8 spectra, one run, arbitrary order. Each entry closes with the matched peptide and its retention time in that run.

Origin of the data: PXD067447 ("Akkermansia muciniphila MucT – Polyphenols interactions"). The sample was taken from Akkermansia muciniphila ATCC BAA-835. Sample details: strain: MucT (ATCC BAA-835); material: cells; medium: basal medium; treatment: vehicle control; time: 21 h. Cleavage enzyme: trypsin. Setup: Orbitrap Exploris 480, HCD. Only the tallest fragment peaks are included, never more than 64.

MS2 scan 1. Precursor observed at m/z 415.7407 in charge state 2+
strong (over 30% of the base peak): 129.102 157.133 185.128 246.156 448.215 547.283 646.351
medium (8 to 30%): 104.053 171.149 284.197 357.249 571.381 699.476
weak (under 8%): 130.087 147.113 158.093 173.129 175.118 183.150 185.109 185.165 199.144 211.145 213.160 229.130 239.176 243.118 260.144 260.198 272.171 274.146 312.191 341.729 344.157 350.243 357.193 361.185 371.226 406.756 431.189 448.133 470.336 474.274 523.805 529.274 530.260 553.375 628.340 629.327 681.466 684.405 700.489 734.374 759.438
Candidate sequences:
  ALVVSDAR (0.99)
Peaks accounted for: 157.133 (a2), 158.093 (y1-NH3), 171.149 (internal VV-CO), 175.118 (y1), 185.128 (b2), 185.165 (internal LV-CO), 199.144 (internal VV), 213.160 (internal LV), 229.130 (y2-NH3), 246.156 (y2), 274.146 (y5++), 284.197 (b3), 344.157 (y3-NH3), 361.185 (y3), 431.189 (y4-NH3), 448.215 (y4), 529.274 (y5-H2O), 530.260 (y5-NH3), 547.283 (y5), 628.340 (y6-H2O), 629.327 (y6-NH3), 646.351 (y6), 759.438 (y7)
Probable second peptide in the scan: MKTLPLK (2+, m/z 415.76): 147.113 (y1), 260.144 (b2), 260.198 (y2), 357.249 (y3), 470.336 (y4), 474.274 (b4), 571.381 (y5), 699.476 (y6)
RT (min): 13.3

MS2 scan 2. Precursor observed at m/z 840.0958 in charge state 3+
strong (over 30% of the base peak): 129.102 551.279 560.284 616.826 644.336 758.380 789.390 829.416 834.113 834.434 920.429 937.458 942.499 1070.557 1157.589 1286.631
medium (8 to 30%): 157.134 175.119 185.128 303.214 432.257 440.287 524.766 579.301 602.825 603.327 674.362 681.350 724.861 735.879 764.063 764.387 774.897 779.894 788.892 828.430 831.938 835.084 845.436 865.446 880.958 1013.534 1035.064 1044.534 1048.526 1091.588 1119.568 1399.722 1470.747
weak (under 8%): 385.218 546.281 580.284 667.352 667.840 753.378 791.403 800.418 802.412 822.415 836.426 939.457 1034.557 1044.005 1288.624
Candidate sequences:
  IDRAFADMKALESGAIANPDEKR (0.99)
Peaks accounted for: 157.134 (internal AL-CO), 175.119 (y1), 185.128 (internal AL), 303.214 (y2), 385.218 (b3), 432.257 (y3), 524.766 (b9++), 551.279 (b10-H2O++), 560.284 (b10++), 579.301 (y11++), 603.327 (b5), 616.826 (b11++), 644.336 (y5), 674.362 (b6), 681.350 (b12++), 724.861 (b13++), 735.879 (y14++), 753.378 (b14++), 758.380 (y6), 764.063 (y21+++), 779.894 (b15-H2O++), 788.892 (b15++), 789.390 (b7), 829.416 (y7), 836.426 (b16-H2O++), 845.436 (b16++), 865.446 (y16++), 880.958 (b17++), 920.429 (b8), 942.499 (y8), 1013.534 (y9), 1044.005 (b20++), 1048.526 (b9), 1070.557 (y10), 1119.568 (b10), 1157.589 (y11), 1286.631 (y12), 1399.722 (y13), 1470.747 (y14)
RT (min): 27.8

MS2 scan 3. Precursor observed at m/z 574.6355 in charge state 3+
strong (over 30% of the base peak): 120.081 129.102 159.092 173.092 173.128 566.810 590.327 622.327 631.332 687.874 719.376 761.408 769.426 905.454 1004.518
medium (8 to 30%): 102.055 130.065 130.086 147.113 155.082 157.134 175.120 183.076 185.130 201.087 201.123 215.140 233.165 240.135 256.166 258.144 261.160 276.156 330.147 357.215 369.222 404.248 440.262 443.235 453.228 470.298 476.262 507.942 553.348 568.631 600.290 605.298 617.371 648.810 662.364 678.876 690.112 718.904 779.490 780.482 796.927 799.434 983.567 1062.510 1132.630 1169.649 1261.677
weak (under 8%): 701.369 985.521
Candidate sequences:
  EAFLEKVWEWKEK (0.99)
Peaks accounted for: 102.055 (a1), 120.081 (imm F), 129.102 (y1-H2O), 130.086 (y1-NH3), 147.113 (y1), 159.092 (imm W), 173.092 (a2), 183.076 (b2-H2O), 201.087 (b2), 233.165 (internal FL-CO), 258.144 (y2-H2O), 261.160 (internal FL), 276.156 (y2), 330.147 (b3-H2O), 357.215 (internal EKV), 404.248 (y3), 453.228 (y6++), 470.298 (internal LEKV), 507.942 (y11+++), 566.810 (y8++), 568.631 (prec-H2O+++), 590.327 (y4), 622.327 (y9-H2O++), 631.332 (y9++), 678.876 (y10-H2O++), 687.874 (y10++), 701.369 (y5-H2O), 719.376 (y5), 761.408 (y11++), 796.927 (y12++), 799.434 (b7-H2O), 905.454 (y6), 985.521 (b8-H2O), 1004.518 (y7)
RT (min): 34.8

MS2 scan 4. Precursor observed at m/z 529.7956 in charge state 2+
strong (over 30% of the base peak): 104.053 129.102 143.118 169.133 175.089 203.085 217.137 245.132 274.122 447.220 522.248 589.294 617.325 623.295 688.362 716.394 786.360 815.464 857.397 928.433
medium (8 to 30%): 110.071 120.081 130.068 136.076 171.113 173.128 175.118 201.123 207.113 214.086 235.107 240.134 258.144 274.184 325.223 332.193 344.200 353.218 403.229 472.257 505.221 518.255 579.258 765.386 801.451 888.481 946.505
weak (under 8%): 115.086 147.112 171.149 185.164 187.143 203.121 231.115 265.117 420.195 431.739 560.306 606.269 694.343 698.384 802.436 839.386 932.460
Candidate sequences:
  GLSIVADEVR (0.99)
Peaks accounted for: 143.118 (a2), 171.113 (b2), 175.118 (y1), 240.134 (b3-H2O), 258.144 (b3), 274.184 (y2), 353.218 (b4-H2O), 403.229 (y3), 518.255 (y4), 589.294 (y5), 688.362 (y6), 801.451 (y7), 888.481 (y8)
Probable second peptide in the scan: MAAYTPCFR (2+, m/z 530.24): 203.085 (b2), 274.122 (b3), 522.248 (y4), 623.295 (y5), 786.360 (y6), 857.397 (y7), 928.433 (y8)
RT (min): 25.7

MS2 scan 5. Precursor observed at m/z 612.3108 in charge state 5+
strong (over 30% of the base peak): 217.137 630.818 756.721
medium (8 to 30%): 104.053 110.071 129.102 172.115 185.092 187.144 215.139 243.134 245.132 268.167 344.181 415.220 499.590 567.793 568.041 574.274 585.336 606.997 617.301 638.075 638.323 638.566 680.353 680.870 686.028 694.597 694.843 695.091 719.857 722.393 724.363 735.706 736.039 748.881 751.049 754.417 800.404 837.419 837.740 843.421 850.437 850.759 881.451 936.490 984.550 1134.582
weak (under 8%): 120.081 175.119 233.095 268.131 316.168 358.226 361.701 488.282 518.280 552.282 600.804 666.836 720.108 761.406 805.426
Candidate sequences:
  MLATLEMPDSGHIRLNGADVVDHPELAR (0.99)
Peaks accounted for: 104.053 (imm M), 110.071 (imm H), 175.119 (y1), 187.144 (internal TL-CO), 215.139 (internal TL), 217.137 (a2), 243.134 (internal LE), 245.132 (b2), 316.168 (b3), 344.181 (internal TLE), 361.701 (y6++), 415.220 (internal ATLE), 488.282 (y4), 518.280 (y9++), 585.336 (y5), 630.818 (y12-H2O++), 686.028 (y19+++), 722.393 (y6), 724.363 (y20+++), 756.721 (y21+++), 800.404 (y22+++), 837.419 (y7), 843.421 (y23+++), 936.490 (y8), 1134.582 (y21++)
RT (min): 30.7

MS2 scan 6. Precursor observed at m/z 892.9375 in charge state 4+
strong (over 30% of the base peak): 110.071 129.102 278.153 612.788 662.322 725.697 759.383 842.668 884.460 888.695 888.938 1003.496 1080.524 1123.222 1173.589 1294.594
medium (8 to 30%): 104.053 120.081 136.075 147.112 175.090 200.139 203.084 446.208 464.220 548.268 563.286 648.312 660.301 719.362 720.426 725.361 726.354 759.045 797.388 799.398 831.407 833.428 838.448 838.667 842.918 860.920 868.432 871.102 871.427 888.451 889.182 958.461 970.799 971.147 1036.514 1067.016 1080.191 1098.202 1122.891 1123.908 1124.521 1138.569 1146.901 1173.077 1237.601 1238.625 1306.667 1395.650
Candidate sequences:
  MAKDVDNALHEVIQTWGHKTPEEAAAYVADMK (0.99)
Peaks accounted for: 104.053 (imm M), 110.071 (imm H), 129.102 (y1-H2O), 136.075 (imm Y), 147.112 (y1), 175.090 (a2), 200.139 (internal AK), 203.084 (b2), 278.153 (y2), 446.208 (b4), 464.220 (y4), 548.268 (b10++), 563.286 (y5), 612.788 (b11++), 660.301 (b6), 662.322 (b12++), 725.361 (b19+++), 725.697 (b19+++ isotope), 726.354 (y6), 759.045 (b20+++), 759.383 (b20+++ isotope), 797.388 (y7), 833.428 (b15++), 868.432 (y8), 871.102 (y23+++), 888.695 (prec-NH3++++), 888.938 (prec-NH3++++ isotope), 889.182 (prec-NH3++++ 2nd isotope), 958.461 (b9), 1067.016 (y19++), 1080.191 (y29+++), 1080.524 (y29+++ isotope), 1122.891 (y30+++), 1123.222 (y30+++ isotope), 1173.077 (y21++), 1173.589 (y21++ isotope), 1237.601 (y22++), 1294.594 (y12), 1395.650 (y13)
RT (min): 42.0

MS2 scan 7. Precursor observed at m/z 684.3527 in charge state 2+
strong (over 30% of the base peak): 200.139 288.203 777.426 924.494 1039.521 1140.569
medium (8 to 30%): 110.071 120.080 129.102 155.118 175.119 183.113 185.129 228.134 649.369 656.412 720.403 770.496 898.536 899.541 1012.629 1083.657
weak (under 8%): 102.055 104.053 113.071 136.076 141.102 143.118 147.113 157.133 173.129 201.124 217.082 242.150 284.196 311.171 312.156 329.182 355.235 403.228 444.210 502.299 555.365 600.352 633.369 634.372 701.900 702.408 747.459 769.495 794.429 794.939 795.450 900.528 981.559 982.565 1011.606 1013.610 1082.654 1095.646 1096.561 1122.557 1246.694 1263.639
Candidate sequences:
  NITDFGAFVDLR (0.99)
Peaks accounted for: 120.080 (imm F), 175.119 (y1), 200.139 (a2), 217.082 (internal TD), 228.134 (b2), 288.203 (y2), 311.171 (b3-H2O), 312.156 (b3-NH3), 329.182 (b3), 403.228 (y3), 444.210 (b4), 502.299 (y4), 649.369 (y5), 720.403 (y6), 777.426 (y7), 924.494 (y8), 1039.521 (y9), 1122.557 (y10-H2O), 1140.569 (y10)
Probable second peptide in the scan: IAVALELTGPLLR (2+, m/z 683.43): 185.129 (b2), 284.196 (b3), 355.235 (b4), 555.365 (y5), 656.412 (y6), 769.495 (y7), 898.536 (y8), 1082.654 (y10)
RT (min): 41.5

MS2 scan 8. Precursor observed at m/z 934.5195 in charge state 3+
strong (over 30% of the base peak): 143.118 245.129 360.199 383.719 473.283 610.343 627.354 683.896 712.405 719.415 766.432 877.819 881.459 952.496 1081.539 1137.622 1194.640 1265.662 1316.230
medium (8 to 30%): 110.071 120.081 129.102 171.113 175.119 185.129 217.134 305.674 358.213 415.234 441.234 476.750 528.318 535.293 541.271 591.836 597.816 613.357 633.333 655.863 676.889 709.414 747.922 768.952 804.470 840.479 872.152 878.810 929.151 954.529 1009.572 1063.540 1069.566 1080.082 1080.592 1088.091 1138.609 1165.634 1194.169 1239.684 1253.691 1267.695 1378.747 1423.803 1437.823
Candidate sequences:
  GIPFIVNNRIDLALALEADGVHIGQR (0.99)
Peaks accounted for: 110.071 (imm H), 120.081 (imm F), 143.118 (a2), 171.113 (b2), 175.119 (y1), 185.129 (internal LA), 217.134 (internal PF-CO), 245.129 (internal PF), 305.674 (y5++), 358.213 (internal IPF), 360.199 (y3), 383.719 (y7++), 415.234 (b4), 441.234 (y8++), 473.283 (y4), 476.750 (y9++), 528.318 (b5), 541.271 (y10++), 597.816 (y11++), 610.343 (y5), 633.333 (y12++), 676.889 (b12++), 709.414 (y6), 712.405 (b13++), 766.432 (y7), 768.952 (b14++), 804.470 (b15++), 877.819 (y24+++), 881.459 (y8), 952.496 (y9), 1081.539 (y10), 1088.091 (y20++), 1137.622 (y21++), 1194.169 (y22++), 1239.684 (b11), 1265.662 (y12), 1267.695 (y23++), 1316.230 (y24++), 1378.747 (y13), 1423.803 (b13)
RT (min): 45.4